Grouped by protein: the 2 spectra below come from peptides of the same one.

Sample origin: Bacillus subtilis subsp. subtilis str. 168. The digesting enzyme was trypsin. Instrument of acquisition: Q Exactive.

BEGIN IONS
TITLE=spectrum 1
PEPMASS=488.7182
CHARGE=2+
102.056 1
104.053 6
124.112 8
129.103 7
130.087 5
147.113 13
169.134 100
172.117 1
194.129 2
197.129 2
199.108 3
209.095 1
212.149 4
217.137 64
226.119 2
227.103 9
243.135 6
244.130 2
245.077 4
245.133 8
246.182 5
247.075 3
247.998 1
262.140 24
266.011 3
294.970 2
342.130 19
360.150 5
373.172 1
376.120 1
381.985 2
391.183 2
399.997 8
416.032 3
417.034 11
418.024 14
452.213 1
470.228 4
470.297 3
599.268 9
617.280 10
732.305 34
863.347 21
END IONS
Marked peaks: 147.113 [y1 +K], 262.140 [y2 +D], 391.183 [y3 +E], 617.280 [y5 +EP], 732.305 [y6 +D], 863.347 [y7 +M], 245.133 [b2 +LM], 129.103 [y1-H2O], 130.087 [y1-NH3], 244.130 [y2-H2O], 373.172 [y3-H2O], 470.228 [y4-H2O], 599.268 [y5-H2O], 217.137 [a2], 199.108 [internal-EP-CO], 227.103 [internal-EP], 245.077 [internal-DE], 247.075 [internal-MD], 342.130 [internal-DEP], 376.120 [internal-MDE], 102.056 [imm(E)], 104.053 [imm(M)]
Shortlist:
1) LMDEPEDK 99%

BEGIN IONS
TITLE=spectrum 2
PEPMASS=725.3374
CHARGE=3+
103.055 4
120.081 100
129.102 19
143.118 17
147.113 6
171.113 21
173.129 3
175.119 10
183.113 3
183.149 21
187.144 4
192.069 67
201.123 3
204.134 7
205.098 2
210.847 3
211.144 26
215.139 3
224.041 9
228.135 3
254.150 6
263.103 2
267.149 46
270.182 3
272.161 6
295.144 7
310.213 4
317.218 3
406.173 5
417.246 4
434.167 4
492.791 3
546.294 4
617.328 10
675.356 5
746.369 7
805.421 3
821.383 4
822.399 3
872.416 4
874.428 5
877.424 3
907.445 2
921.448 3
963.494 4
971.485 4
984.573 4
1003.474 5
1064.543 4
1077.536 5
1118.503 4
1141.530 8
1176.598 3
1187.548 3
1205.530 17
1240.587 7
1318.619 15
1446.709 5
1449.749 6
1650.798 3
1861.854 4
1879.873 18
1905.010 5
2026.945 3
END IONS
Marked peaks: 175.119 [y1 +R], 417.246 [y3 +IE], 546.294 [y4 +E], 617.328 [y5 +A], 746.369 [y6 +E], 874.428 [y7 +Q], 1003.474 [y8 +E], 1118.503 [y9 +D], 1205.530 [y10 +S], 1318.619 [y11 +L], 1446.709 [y12 +K], 1650.798 [y14 +GF], 1879.873 [y17 +GGD], 2026.945 [y18 +F], 295.144 [b2 +FF], 1861.854 [y17-H2O], 267.149 [a2], 173.129 [internal-LS-CO], 183.113 [internal-LS-H2O], 201.123 [internal-LS], 205.098 [internal-FG], 120.081 [imm(F)]
Shortlist:
1) FFGGDGFKLSDEQEAEIER 99%

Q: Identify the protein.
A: Phosphoglucosamine mutase (glmM, O34824).

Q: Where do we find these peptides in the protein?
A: FFGGDGFKLSDEQEAEIER (111-129), LMDEPEDK (130-137).

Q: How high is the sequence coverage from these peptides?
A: 27 of 448 residues, which is 6%.